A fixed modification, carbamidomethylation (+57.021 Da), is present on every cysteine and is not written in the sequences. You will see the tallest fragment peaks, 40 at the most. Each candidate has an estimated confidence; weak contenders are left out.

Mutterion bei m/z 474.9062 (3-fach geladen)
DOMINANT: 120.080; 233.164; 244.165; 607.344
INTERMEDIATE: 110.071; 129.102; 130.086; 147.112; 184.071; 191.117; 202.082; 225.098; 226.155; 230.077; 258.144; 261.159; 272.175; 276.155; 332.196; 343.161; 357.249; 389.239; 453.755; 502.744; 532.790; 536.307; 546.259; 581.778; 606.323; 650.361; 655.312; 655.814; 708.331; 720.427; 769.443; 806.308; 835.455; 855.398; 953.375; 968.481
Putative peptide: LFASHS(+79.97)TIELPK
Confidence: moderate, 70%
Alternative assignments: LFASHST(+79.97)IELPK - very low, 30%
Measured neutral mass: 1421.697 Da
Annotation, taking the likeliest candidate: 244.165 = y2, 120.080 = immonium F, 233.164 = a2, 147.112 = y1, 129.102 = y1-H2O, 110.071 = immonium H, 226.155 = y2-H2O, 581.778 = y10++, 453.755 = y8-H3PO4++, 357.249 = y3, 502.744 = y8++, 769.443 = y7-H3PO4, 130.086 = y1-NH3, 546.259 = y9++, 655.814 = y11++ M+1, 261.159 = b2, 606.323 = y11-H3PO4++, 332.196 = b3, 225.098 = internal SH, 532.790 = y10-H3PO4++, 968.481 = b9-H3PO4, 655.312 = y11++

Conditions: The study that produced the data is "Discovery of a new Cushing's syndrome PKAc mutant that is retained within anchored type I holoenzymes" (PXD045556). Species listed for the study: Escherichia coli and Homo sapiens. The sample: material: purified recombinant PKA catalytic subunit; genotype: PKAc W196G; method: nano-LC C18, Orbitrap Fusion, HCD DDA.